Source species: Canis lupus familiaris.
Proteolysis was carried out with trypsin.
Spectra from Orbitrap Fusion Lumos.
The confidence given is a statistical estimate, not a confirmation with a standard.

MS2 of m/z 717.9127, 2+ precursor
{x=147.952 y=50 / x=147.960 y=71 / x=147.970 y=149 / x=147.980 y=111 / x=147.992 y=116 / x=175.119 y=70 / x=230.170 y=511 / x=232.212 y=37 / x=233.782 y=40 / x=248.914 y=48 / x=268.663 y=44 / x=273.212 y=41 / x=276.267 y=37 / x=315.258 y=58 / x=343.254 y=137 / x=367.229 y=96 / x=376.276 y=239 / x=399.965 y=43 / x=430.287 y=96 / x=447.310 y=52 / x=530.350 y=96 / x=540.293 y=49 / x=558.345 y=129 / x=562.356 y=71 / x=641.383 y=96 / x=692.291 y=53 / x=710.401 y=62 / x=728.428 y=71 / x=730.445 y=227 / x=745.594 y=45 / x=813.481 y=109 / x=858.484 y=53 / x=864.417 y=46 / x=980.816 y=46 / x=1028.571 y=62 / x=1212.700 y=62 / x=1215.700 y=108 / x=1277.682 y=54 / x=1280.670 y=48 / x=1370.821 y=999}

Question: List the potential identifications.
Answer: [TMT6plex]-LSQM[Oxidation]PAWK[TMT6plex]
Confidence: 0.99
Alternatives: -

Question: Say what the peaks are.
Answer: y1 +K[TMT6plex] at 376.276, y2 +W at 562.356, y4 +PA at 730.445, b1 +[TMT6plex]-L at 343.254, b2 +S at 430.287, b3 +Q at 558.345, y5-CH4SO at 813.481, y7-CH4SO at 1028.571, b4-CH4SO at 641.383, a1 at 315.258, a3 at 530.350, cleaved tag at 230.170